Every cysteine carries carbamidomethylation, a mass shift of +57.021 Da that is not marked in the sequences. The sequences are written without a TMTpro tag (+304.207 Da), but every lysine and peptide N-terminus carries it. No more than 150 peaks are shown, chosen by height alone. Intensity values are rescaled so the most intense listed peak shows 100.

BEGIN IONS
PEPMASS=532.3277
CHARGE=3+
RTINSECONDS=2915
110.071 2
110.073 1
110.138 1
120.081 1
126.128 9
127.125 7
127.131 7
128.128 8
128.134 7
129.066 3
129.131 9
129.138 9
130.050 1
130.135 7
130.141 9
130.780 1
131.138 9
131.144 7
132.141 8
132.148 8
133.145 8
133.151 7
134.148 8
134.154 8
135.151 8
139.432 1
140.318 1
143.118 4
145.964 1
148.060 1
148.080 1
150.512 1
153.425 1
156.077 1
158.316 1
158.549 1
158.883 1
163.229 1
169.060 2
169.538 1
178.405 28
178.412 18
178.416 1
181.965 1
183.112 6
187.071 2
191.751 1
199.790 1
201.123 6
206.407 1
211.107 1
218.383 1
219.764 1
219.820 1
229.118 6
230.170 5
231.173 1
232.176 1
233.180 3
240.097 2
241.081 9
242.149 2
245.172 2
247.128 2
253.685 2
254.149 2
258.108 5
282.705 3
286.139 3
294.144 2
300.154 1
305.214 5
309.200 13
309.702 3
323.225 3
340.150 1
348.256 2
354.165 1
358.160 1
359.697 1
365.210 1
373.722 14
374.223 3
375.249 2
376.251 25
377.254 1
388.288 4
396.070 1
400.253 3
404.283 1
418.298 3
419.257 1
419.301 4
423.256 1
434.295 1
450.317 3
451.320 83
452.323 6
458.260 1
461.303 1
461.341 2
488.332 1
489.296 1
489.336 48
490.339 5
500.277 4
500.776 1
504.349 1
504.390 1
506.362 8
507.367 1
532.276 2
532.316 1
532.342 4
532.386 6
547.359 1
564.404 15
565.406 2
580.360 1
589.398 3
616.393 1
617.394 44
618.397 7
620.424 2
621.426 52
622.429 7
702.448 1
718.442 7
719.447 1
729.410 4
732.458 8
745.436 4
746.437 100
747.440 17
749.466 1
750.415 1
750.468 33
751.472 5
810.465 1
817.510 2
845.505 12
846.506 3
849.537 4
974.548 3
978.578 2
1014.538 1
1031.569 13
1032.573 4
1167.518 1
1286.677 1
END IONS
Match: ALQEVEGLK (0.99)
PTMs: only the fixed ones; Chemical formula: C59[13C]14H125N13[15N]4O21; Share of listed intensity explained: 76%; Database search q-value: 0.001; From protein: CD166 antigen (ALCAM, Q13740); Residues: 395-403; Species: Homo sapiens
Peak identities:
126.128: reporter
127.125: reporter
127.131: reporter
128.128: reporter
128.134: reporter
129.131: reporter
129.138: reporter
130.135: reporter
130.141: reporter
131.138: reporter
131.144: reporter
132.141: reporter
132.148: reporter
133.145: reporter
133.151: reporter
134.148: reporter
134.154: reporter
135.151: reporter
169.060: internal-EG-H2O
187.071: internal-EG
201.123: internal-EV-CO
211.107: internal-EV-H2O
229.118: internal-EV
240.097: internal-QE-H2O
242.149: internal-LQ
258.108: internal-QE
282.705: y2^2+
286.139: internal-VEG
300.154: internal-EGL
305.214: whole tag
340.150: internal-EVE-H2O
348.256: a1
358.160: internal-EVE
376.251: b1
377.254: b1 13C
434.295: y1-NH3
451.320: y1
452.323: y1 13C
461.341: a2
489.336: b2
490.339: b2 13C
564.404: y2
565.406: y2 13C
589.398: a3
617.394: b3
618.397: b3 13C
621.426: y3
622.429: y3 13C
718.442: a4
719.447: a4 13C
729.410: b4-NH3
732.458: y4-H2O
746.437: b4
747.440: b4 13C
750.468: y4
751.472: y4 13C
817.510: a5
845.505: b5
846.506: b5 13C
849.537: y5
974.548: b6
978.578: y6
1014.538: b7-NH3
1031.569: b7
1032.573: b7 13C

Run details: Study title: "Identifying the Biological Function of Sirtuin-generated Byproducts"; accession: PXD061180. Sampled organism(s): Homo sapiens. Cleavage enzyme: trypsin. Peptides were fragmented with HCD and the spectra were recorded on Orbitrap Fusion Lumos.